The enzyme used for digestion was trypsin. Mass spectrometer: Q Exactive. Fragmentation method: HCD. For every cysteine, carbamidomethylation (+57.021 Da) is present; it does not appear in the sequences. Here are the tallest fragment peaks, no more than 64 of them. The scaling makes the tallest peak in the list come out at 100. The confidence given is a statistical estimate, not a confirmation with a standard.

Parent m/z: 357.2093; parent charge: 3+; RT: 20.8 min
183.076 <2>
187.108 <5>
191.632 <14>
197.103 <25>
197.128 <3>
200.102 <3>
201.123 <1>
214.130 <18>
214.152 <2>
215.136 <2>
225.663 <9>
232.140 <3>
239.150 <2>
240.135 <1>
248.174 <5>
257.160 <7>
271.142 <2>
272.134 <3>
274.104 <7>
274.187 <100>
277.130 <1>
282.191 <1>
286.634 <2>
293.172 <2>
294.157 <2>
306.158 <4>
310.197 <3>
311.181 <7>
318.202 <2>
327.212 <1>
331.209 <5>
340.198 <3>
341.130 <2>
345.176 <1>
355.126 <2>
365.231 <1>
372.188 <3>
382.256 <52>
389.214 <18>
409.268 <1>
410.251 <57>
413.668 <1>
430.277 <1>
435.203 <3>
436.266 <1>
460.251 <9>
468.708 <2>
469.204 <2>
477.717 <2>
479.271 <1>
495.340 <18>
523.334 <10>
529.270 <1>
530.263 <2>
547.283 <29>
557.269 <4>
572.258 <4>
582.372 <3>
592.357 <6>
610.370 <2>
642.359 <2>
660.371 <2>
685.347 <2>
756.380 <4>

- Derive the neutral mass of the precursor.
  Evaluating 3 × (m/z − 1.00728) gives 1068.606 Da.

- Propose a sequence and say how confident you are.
  GRPVLSADVR, probability 99%

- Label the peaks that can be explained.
  - 274.19: y2
- 410.25: b4
- 382.26: a4
- 547.28: y5
- 197.10: b2-NH3
- 214.13: b2
- 495.34: a5
- 389.21: y3
- 523.33: b5
- 460.25: y4
- 274.10: internal-SAD
- 257.16: y2-NH3
- 311.18: b3
- 592.36: b6-H2O
- 197.13: internal-PV
- 372.19: y3-NH3
- 582.37: a6
- 610.37: b6
- 293.17: b3-H2O
- 660.37: y6
- 642.36: y6-H2O
- 294.16: b3-NH3
- 529.27: y5-H2O
- 201.12: internal-LS
Probable co-eluting peptide: LAQALHEMR/3 at m/z 356.86, with y2 306.16, y3 435.20, y4 572.26, y5 685.35, y6 756.38